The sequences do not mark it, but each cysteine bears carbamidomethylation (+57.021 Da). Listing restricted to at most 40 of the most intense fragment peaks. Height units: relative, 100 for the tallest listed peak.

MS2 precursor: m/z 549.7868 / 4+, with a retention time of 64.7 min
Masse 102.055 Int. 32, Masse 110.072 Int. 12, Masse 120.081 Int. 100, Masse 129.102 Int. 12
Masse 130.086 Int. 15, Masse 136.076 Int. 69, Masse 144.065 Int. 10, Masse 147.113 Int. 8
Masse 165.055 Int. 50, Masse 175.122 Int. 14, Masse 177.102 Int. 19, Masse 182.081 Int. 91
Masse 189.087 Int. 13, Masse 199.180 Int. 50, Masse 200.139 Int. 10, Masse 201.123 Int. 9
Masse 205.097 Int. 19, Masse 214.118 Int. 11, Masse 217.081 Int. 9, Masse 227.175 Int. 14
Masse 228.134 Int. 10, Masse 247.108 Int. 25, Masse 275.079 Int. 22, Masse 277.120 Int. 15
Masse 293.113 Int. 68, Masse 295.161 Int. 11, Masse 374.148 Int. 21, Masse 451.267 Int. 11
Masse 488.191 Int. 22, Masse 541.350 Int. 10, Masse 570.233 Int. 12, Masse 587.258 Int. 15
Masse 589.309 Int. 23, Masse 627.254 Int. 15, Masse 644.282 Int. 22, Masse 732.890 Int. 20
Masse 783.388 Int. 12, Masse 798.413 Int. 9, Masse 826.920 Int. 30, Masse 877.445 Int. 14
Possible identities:
  LLDTTGMSLLRPDGHPGPYR 90%
Modified residues: none; Chemical formula: C96H154N28O29S; Monoisotopic mass: 2195.1157 Da; Mass error: +1.1 ppm; Matched intensity: 29%; Bonds covered: 8 of 19; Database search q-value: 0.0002; Residues whose order the peaks leave open: D3-T4, S8-D13, G14-H15, P16-Y19
Interpreted peaks: 175.12 [y1], 589.31 [y5], 295.16 [y5^2+], 783.39 [y7], 732.89 [y13^2+], 798.41 [y14^2+], 826.92 [y15^2+], 877.45 [y16^2+], 227.18 [b2], 199.18 [a2], 110.07 [immonium H], 136.08 [immonium Y]

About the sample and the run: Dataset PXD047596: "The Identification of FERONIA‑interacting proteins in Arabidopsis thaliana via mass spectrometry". Source organism: Arabidopsis thaliana. The proteins were cleaved with trypsin. Fragmentation was carried out by HCD, with Q Exactive HF-X as the instrument.